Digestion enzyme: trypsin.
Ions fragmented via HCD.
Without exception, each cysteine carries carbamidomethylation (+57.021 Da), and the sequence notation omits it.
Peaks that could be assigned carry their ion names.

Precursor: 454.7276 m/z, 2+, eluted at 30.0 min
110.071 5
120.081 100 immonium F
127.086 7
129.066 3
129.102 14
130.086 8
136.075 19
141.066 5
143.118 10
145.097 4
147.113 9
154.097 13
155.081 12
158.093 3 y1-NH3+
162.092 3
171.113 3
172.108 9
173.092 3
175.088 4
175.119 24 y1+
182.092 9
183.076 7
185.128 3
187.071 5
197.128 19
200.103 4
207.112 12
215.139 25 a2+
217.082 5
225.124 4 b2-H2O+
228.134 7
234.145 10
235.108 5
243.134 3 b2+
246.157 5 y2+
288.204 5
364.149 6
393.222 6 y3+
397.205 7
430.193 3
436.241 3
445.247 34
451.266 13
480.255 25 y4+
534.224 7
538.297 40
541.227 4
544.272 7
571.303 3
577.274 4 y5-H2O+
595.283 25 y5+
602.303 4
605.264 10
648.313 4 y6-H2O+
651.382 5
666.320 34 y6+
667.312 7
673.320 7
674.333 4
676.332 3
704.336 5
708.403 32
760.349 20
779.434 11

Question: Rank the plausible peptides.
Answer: ELADSFAR
Confidence: 0.99
Probably mixed in: QAGLSYIR, 2+, precursor 454.25. Ions: b2+ 200.103, y2+ 288.204, y3+ 451.266, y4+ 538.297, y5+ 651.382, y6+ 708.403